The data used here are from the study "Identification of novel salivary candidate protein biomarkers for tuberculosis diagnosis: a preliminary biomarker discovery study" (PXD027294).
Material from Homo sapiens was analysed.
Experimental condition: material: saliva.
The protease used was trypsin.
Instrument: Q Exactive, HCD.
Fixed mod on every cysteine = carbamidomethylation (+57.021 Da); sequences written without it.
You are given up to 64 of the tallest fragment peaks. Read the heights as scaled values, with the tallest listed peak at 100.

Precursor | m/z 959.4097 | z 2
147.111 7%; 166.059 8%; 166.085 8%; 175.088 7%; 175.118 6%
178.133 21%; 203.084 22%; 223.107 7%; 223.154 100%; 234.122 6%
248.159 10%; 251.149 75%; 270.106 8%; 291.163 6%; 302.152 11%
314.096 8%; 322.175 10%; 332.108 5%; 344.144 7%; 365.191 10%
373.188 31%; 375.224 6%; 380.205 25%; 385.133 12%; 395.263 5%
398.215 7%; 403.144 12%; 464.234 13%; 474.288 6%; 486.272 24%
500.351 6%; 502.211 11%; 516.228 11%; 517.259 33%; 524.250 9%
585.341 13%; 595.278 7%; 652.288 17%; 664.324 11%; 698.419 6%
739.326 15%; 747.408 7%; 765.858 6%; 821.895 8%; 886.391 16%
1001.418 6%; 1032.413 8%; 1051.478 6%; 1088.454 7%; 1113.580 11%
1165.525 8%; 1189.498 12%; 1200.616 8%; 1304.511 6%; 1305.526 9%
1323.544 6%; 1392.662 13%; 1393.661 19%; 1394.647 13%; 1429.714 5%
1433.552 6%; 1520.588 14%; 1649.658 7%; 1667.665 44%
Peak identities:
147.11 y1 +K
248.16 y2 +T
464.23 y4 +SE
595.28 y5 +M
652.29 y6 +G
739.33 y7 +S
886.39 y8 +F
1001.42 y9 +D
1088.45 y10 +S
1189.50 y11 +T
1304.51 y12 +D
1433.55 y13 +E
1520.59 y14 +S
1667.67 y15 +F
251.15 b2 +HI
398.22 b3 +F
1032.41 b9
1323.54 b12 +FSG
1649.66 y15-H2O
380.21 b3-H2O
1305.53 b12-H2O
223.15 a2
314.10 internal SED-H2O
332.11 internal SED
Match: HIFSEDTSDFSGMSETK (prob. 98%)
Modified residues: none
Theoretical neutral mass: 1916.8098 Da
Bond coverage: 14 of 16
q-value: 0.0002
Source protein: Serpin B5 (SERPINB5, P36952)
Measured neutral mass: 1916.805 Da
Stretches of unproven order: H1-I2, S14-E15